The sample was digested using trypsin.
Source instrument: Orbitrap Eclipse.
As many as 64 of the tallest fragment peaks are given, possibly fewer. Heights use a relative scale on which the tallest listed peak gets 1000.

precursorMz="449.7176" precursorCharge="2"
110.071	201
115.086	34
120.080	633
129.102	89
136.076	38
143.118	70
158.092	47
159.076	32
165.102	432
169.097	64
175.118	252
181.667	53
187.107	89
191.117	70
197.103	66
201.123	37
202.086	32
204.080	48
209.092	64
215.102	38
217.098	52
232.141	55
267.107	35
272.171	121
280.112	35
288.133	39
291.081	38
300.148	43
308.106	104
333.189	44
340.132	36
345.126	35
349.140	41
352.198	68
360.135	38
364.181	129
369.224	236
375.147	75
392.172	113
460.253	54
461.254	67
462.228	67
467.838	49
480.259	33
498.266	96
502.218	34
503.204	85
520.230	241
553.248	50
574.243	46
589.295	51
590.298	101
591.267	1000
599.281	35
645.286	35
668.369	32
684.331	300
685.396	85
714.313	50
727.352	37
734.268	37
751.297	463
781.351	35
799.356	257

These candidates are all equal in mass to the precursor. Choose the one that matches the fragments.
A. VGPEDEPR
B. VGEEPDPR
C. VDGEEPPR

Answer: C (VDGEEPPR).

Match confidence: firm
Assigned peaks: 684.331 y6, 799.356 y7, 175.118 y1, 369.224 y3, 272.171 y2, 498.266 y4, 187.107 a2, 352.198 y3-NH3, 158.092 y1-NH3, 215.102 b2, 781.351 y7-H2O, 480.259 y4-H2O
Likely also present: FC(+57.02)AQC(+57.02)GR/2 at m/z 449.69, with 232.141 y2, 308.106 b2, 392.172 y3, 520.230 y4, 591.267 y5, 751.297 y6